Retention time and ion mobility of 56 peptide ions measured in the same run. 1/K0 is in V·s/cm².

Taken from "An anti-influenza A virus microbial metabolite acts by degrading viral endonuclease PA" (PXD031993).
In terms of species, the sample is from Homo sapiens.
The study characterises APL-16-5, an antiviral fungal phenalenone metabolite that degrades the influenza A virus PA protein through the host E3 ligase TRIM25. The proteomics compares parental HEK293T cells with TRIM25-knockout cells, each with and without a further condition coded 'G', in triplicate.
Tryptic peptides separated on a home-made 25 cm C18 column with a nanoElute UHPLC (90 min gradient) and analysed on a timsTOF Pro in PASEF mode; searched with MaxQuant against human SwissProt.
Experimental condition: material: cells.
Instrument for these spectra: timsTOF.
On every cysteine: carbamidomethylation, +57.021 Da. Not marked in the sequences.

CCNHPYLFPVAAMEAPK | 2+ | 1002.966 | 56.7 min | 1.189
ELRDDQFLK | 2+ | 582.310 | 25.7 min | 0.918
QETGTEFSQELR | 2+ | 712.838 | 28.5 min | 0.979
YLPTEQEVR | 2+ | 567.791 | 21.1 min | 0.907
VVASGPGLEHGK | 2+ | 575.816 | 8.9 min | 0.933
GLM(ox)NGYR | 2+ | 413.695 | 13.9 min | 0.787
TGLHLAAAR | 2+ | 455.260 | 14.3 min | 0.824
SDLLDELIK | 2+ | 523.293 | 70.7 min | 0.862
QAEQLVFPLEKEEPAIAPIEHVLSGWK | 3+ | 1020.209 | 82.2 min | 1.107
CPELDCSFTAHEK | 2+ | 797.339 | 23.7 min | 1.064
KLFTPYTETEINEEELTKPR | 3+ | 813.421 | 44.2 min | 1.064
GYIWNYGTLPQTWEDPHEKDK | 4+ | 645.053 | 58.3 min | 0.850
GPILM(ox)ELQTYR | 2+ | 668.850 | 49.2 min | 0.981
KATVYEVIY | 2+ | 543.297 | 42.3 min | 0.875
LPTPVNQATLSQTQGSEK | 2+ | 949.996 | 32.6 min | 1.128
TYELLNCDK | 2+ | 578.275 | 29.0 min | 0.915
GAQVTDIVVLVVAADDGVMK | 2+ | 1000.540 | 87.4 min | 1.286
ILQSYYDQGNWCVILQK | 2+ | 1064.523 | 67.4 min | 1.221
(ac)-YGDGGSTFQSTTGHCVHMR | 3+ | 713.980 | 25.8 min | 0.973
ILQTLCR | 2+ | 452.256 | 21.4 min | 0.825
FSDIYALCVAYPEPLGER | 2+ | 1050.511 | 74.3 min | 1.204
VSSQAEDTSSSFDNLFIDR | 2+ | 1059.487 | 61.1 min | 1.201
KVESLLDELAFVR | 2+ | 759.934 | 73.8 min | 1.062
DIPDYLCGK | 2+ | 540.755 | 40.9 min | 0.859
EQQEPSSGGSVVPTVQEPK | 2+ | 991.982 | 28.9 min | 1.149
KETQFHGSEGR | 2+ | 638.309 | 6.4 min | 0.924
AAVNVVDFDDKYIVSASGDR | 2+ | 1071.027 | 53.3 min | 1.253
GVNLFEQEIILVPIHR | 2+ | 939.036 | 78.3 min | 1.192
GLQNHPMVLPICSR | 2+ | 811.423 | 41.8 min | 1.087
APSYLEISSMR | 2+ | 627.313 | 45.1 min | 0.920
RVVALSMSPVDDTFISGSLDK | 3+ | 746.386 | 64.9 min | 0.912
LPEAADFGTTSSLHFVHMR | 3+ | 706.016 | 51.9 min | 0.982
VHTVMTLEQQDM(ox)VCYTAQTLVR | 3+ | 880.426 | 51.8 min | 0.993
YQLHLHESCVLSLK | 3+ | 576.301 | 39.5 min | 0.844
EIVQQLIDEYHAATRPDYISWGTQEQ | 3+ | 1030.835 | 78.5 min | 1.078
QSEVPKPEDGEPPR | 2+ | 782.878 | 11.9 min | 1.025
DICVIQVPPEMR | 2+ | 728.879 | 60.9 min | 0.993
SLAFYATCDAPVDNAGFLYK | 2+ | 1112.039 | 70.4 min | 1.248
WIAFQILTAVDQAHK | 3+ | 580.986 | 79.0 min | 0.898
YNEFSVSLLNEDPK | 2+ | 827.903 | 57.7 min | 1.093
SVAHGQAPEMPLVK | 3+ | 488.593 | 28.2 min | 0.822
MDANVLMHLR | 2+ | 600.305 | 45.2 min | 0.960
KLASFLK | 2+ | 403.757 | 23.5 min | 0.784
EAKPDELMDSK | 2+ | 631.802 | 13.9 min | 0.944
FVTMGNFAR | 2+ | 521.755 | 40.4 min | 0.848
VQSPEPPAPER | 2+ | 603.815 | 14.4 min | 0.904
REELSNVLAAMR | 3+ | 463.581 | 46.7 min | 0.789
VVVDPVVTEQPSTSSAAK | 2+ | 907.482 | 33.2 min | 1.149
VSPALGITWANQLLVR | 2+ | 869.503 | 81.4 min | 1.137
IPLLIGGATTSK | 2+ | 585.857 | 49.9 min | 0.930
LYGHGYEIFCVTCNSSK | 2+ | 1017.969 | 45.2 min | 1.172
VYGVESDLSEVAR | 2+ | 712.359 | 42.8 min | 1.004
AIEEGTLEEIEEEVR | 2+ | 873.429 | 63.3 min | 1.088
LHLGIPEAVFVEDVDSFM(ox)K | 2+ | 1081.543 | 79.0 min | 1.265
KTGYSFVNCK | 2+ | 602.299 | 14.6 min | 0.931
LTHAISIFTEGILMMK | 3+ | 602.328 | 78.8 min | 0.865